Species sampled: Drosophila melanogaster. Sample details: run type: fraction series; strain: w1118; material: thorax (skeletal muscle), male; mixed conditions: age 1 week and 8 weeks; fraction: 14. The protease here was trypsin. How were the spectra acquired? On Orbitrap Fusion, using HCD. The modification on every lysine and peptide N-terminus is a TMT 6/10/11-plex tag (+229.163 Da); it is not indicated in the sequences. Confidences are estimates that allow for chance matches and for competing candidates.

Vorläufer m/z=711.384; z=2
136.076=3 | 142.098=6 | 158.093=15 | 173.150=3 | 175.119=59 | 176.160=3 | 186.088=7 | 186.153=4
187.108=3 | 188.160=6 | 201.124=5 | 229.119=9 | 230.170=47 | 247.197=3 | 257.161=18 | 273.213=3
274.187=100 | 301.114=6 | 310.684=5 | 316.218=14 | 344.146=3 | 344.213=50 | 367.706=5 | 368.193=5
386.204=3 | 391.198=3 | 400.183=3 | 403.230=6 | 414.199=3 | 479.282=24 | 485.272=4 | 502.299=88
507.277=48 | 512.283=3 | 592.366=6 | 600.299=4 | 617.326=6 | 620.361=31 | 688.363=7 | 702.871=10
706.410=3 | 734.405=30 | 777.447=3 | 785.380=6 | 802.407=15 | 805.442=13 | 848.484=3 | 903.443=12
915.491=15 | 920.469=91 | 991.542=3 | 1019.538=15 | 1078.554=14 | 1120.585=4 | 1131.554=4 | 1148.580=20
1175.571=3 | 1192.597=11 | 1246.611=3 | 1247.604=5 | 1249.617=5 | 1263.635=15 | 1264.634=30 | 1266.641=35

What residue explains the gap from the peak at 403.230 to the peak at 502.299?
Delta = 99.069; match: valine (V) (residue mass 99.068).

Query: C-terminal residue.
It is arginine (R).

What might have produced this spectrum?
NYLNADVEVR
Probability correct: 99%
Runners-up: none in contention

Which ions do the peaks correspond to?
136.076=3 immonium Y | 142.098=6 unknown | 158.093=15 y(1)-NH3 | 173.150=3 unknown | 175.119=59 y(1) | 176.160=3 unknown | 186.088=7 internal NA | 186.153=4 unknown
187.108=3 unknown | 188.160=6 unknown | 201.124=5 internal VE-CO | 229.119=9 internal VE | 230.170=47 whole tag | 247.197=3 unknown | 257.161=18 y(2)-NH3 | 273.213=3 unknown
274.187=100 y(2) | 301.114=6 internal NAD | 310.684=5 unknown | 316.218=14 a(1) | 344.146=3 internal DVE | 344.213=50 b(1) | 367.706=5 unknown | 368.193=5 unknown
386.204=3 y(3)-NH3 | 391.198=3 internal YLN | 400.183=3 internal NADV | 403.230=6 y(3) | 414.199=3 internal LNAD | 479.282=24 a(2) | 485.272=4 y(4)-NH3 | 502.299=88 y(4)
507.277=48 b(2) | 512.283=3 unknown | 592.366=6 a(3) | 600.299=4 y(5)-NH3 | 617.326=6 y(5) | 620.361=31 b(3) | 688.363=7 y(6) | 702.871=10 precursor-NH3^2
706.410=3 a(4) | 734.405=30 b(4) | 777.447=3 a(5) | 785.380=6 y(7)-NH3 | 802.407=15 y(7) | 805.442=13 b(5) | 848.484=3 unknown | 903.443=12 b(6)-NH3
915.491=15 y(8) | 920.469=91 b(6) | 991.542=3 a(7) | 1019.538=15 b(7) | 1078.554=14 y(9) | 1120.585=4 a(8) | 1131.554=4 b(8)-NH3 | 1148.580=20 b(8)
1175.571=3 unknown | 1192.597=11 unknown | 1246.611=3 unknown | 1247.604=5 unknown | 1249.617=5 unknown | 1263.635=15 unknown | 1264.634=30 unknown | 1266.641=35 unknown

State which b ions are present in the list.
b1, b2, b3, b4, b5, b6, b7 and b8.

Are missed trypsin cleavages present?
There are none.